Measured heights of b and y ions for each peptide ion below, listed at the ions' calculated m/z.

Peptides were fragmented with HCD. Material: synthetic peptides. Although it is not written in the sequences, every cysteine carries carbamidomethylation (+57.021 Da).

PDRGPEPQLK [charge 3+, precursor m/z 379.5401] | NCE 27
147.113 / 270 [y1]
213.087 / 27 [b2]
213.608 / 89 [b4(2+)]
243.158 / 140 [y4(2+)]
260.197 / 161 [y2]
262.135 / 61 [b5(2+)]
326.656 / 472 [b6(2+)]
356.205 / 9 [y6(2+)]
369.188 / 25 [b3]
375.182 / 255 [b7(2+)]
388.255 / 44 [y3]
426.210 / 138 [b4]
439.212 / 300 [b8(2+)]
462.767 / 151 [y8(2+)]
485.308 / 582 [y4]
495.754 / 41 [b9(2+)]
520.280 / 1000 [y9(2+)]
523.262 / 16 [b5]
614.351 / 18 [y5]
652.305 / 365 [b6]
711.404 / 12 [y6]
749.358 / 16 [b7]
768.425 / 24 [y7]
877.416 / 132 [b8]

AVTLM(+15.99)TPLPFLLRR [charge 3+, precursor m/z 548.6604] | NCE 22
171.113 / 237 [b2]
175.119 / 7 [y1]
272.160 / 103 [b3]
385.245 / 25 [b4]
401.258 / 6 [y6(2+)]
506.327 / 80 [y8(2+)]
532.280 / 20 [b5]
556.851 / 186 [y9(2+)]
630.368 / 555 [y10(2+)]
633.328 / 5 [b6]
686.910 / 265 [y11(2+)]
737.434 / 1000 [y12(2+)]
786.968 / 7 [y13(2+)]

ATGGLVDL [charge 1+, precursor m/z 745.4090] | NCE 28
132.102 / 15 [y1]
173.092 / 47 [b2]
230.114 / 11 [b3]
247.129 / 80 [y2]
287.135 / 287 [b4]
346.197 / 115 [y3]
400.219 / 1000 [b5]
459.281 / 37 [y4]
499.287 / 488 [b6]
516.303 / 13 [y5]
573.324 / 49 [y6]
614.314 / 241 [b7]
674.372 / 19 [y7]

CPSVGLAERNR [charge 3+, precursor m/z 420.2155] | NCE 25
175.119 / 92 [y1]
223.135 / 29 [y3(2+)]
258.091 / 51 [b2]
289.162 / 9 [y2]
323.175 / 26 [y5(2+)]
345.123 / 40 [b3]
379.717 / 40 [y6(2+)]
408.228 / 767 [y7(2+)]
445.263 / 6 [y3]
457.762 / 233 [y8(2+)]
501.278 / 1000 [y9(2+)]
542.764 / 10 [b10(2+)]
549.804 / 751 [y10(2+)]

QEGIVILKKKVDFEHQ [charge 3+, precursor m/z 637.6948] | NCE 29
147.076 / 725 [y1]
258.108 / 308 [b2]
284.135 / 366 [y2]
315.130 / 91 [b3]
413.178 / 72 [y3]
428.214 / 57 [b4]
451.722 / 91 [y7(2+)]
515.769 / 180 [y8(2+)]
527.282 / 29 [b5]
560.246 / 188 [y4]
579.817 / 218 [y9(2+)]
636.359 / 415 [y10(2+)]
640.366 / 20 [b6]
675.273 / 215 [y5]
692.901 / 623 [y11(2+)]
742.435 / 1000 [y12(2+)]
774.342 / 331 [y6]
798.977 / 53 [y13(2+)]
814.475 / 22 [b14(2+)]
827.488 / 741 [y14(2+)]
883.004 / 78 [b15(2+)]
892.009 / 170 [y15(2+)]
902.437 / 286 [y7]
1030.532 / 191 [y8]
1158.627 / 84 [y9]
1271.711 / 43 [y10]